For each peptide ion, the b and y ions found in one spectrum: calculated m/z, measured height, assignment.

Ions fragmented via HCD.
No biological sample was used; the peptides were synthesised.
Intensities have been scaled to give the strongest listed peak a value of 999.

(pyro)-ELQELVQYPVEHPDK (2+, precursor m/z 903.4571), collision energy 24
147.113 30 = y1
225.123 20 = b2
262.140 10 = y2
353.182 330 = b3
359.193 320 = y3
482.225 999 = b4
496.251 180 = y4
556.772 10 = y9^2+
595.309 919 = b5
606.306 40 = y10^2+
625.294 60 = y5
662.848 80 = y11^2+
694.377 549 = b6
724.362 20 = y6
727.370 60 = y12^2+
791.399 40 = y13^2+
821.415 759 = y7
822.436 230 = b7
984.479 460 = y8
985.499 320 = b8
1112.537 430 = y9
1211.605 330 = y10
1324.690 70 = y11
1447.722 80 = b12
1453.732 30 = y12
1659.801 10 = b14

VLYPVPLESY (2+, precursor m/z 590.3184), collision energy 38
182.081 999 = y1
213.160 410 = b2
269.113 519 = y2
376.223 70 = b3
398.156 50 = y3
473.276 110 = b4
572.344 110 = b5
608.293 250 = y5
669.397 30 = b6

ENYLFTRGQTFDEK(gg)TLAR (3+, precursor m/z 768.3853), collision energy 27
175.119 60 = y1
244.093 150 = b2
246.156 20 = y2
359.240 20 = y3
407.156 90 = b3
460.288 60 = y4
520.240 40 = b4
547.285 20 = y8^2+
702.426 50 = y5
768.400 999 = y12^2+
818.924 190 = y13^2+
831.468 50 = y6
892.458 569 = y14^2+
946.495 110 = y7
949.000 420 = y15^2+
1030.532 300 = y16^2+
1087.553 30 = y17^2+
1093.564 80 = y8
1109.537 20 = b9
1194.611 40 = y9

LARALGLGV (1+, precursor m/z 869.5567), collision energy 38
118.086 16 = y1
175.108 190 = y2
185.128 555 = b2
288.192 95 = y3
341.230 999 = b3
345.213 48 = y4
412.267 254 = b4
458.297 48 = y5
525.351 127 = b5
529.334 32 = y6
582.372 238 = b6
685.436 143 = y7
695.456 174 = b7
752.478 174 = b8
756.473 95 = y8

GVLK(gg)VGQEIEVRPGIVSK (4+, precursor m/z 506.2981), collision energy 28
147.113 130 = y1
157.097 180 = b2
234.145 100 = y2
270.181 60 = b3
366.561 40 = y10^3+
428.274 140 = y8^2+
452.261 30 = y12^3+
492.795 320 = y9^2+
512.319 70 = b4
549.338 300 = y10^2+
585.004 470 = y15^3+
600.372 40 = y6
613.859 260 = y11^2+
622.698 999 = y16^3+
677.888 70 = y12^2+
706.399 519 = y13^2+
755.933 539 = y14^2+
925.510 50 = b8
1226.710 30 = y11

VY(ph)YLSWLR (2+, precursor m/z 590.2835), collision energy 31
175.119 120 = y1
288.203 70 = y2
343.105 789 = b2
474.282 150 = y3
506.169 330 = b3
561.314 539 = y4
619.253 40 = b4
674.398 370 = y5
837.462 999 = y6
1080.491 529 = y7

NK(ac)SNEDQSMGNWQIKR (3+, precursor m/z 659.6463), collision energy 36
143.081 20 = b2^2+
175.119 450 = y1
285.156 679 = b2
303.214 300 = y2
365.722 40 = y5^2+
372.188 80 = b3
416.298 290 = y3
422.743 40 = y6^2+
451.254 90 = y7^2+
516.774 80 = y8^2+
544.357 340 = y4
560.290 70 = y9^2+
624.319 50 = y10^2+
681.833 100 = y11^2+
730.300 70 = b6
730.436 310 = y5
746.354 60 = y12^2+
803.376 60 = y13^2+
844.479 200 = y6
846.892 150 = y14^2+
901.500 999 = y7
1032.541 480 = y8
1119.573 639 = y9
1247.631 160 = y10
1362.658 150 = y11
1491.701 20 = y12

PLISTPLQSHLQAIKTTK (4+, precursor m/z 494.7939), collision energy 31
147.113 120 = y1
211.144 889 = b2
248.160 150 = y2
324.228 290 = b3
347.213 20 = y9^3+
349.208 260 = y3
376.224 20 = y10^3+
411.260 120 = b4
451.787 50 = y8^2+
477.303 300 = y4
488.956 659 = y13^3+
512.308 470 = b5
520.317 250 = y9^2+
522.638 80 = y14^3+
537.801 20 = b10^2+
563.833 430 = y10^2+
590.387 90 = y5
609.361 80 = b6
627.862 509 = y11^2+
658.372 10 = b12^2+
661.424 200 = y6
684.404 410 = y12^2+
722.445 20 = b7
732.930 999 = y13^2+
783.454 150 = y14^2+
789.483 200 = y7
826.970 310 = y15^2+
883.512 10 = y16^2+
902.567 180 = y8
1039.626 60 = y9
1126.658 90 = y10
1254.716 20 = y11

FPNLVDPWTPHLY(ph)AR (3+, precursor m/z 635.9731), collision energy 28
245.128 90 = b2
359.171 70 = b3
418.694 659 = y6^2+
469.218 80 = y7^2+
472.255 70 = b4
571.324 60 = b5
602.270 280 = y4
610.784 999 = y9^2+
668.298 360 = y10^2+
686.351 230 = b6
717.832 90 = y11^2+
774.374 70 = y12^2+
831.395 60 = y13^2+
836.381 699 = y6
937.429 90 = y7
1220.561 60 = y9

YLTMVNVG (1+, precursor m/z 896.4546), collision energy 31
277.155 410 = b2
289.151 50 = y3
378.202 999 = b3
388.219 60 = y4
509.243 190 = b4
608.311 160 = b5
722.354 90 = b6
821.423 130 = b7

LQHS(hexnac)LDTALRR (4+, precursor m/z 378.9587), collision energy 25
175.119 190 = y1
242.150 400 = b2
308.698 999 = y5^2+
366.212 30 = y6^2+
379.209 200 = b3
422.754 130 = y7^2+
616.389 140 = y5